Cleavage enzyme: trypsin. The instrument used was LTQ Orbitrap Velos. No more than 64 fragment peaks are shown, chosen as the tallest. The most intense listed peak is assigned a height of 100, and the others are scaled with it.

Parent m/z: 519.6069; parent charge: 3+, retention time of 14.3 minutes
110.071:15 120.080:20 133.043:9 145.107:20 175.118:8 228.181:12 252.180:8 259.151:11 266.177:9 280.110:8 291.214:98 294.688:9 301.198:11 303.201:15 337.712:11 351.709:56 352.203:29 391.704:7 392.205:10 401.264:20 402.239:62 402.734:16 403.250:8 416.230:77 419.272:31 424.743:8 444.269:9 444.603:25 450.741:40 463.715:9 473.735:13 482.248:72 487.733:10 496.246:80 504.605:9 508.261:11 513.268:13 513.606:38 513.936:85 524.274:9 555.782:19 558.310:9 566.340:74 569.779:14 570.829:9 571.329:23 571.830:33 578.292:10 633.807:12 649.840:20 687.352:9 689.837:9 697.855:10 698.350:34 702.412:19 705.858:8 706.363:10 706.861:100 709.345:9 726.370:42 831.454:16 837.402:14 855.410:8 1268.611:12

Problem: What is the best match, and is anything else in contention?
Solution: [+144.1021]-NK[+144.1021]GNEC[+57.0215]FQK[+144.1021] 99%

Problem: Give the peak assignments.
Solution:
mz,ion
120.080,F immonium
133.043,C(cam) immonium
145.107,intact tag
259.151,b1+
266.177,b2++
291.214,y1+
294.688,b3++
351.709,b4++
401.264,y2-H2O+
416.230,b5++
419.272,y2+
444.269,int K[+144.1021]GN
487.733,b6-NH3++
496.246,b6++
513.606,parent-H2O+++
513.936,parent-NH3+++
566.340,y3+
569.779,b7++
633.807,b8++
649.840,y8++
702.412,b4+
709.345,y4-NH3+
726.370,y4+
831.454,b5+
837.402,y5-H2O+
855.410,y5+

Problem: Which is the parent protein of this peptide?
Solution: Stress-induced-phosphoprotein 1 (STIP1, P31948), residues 365 to 373.

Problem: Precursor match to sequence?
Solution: theoretical_mz=519.6120; error=-9.9 ppm.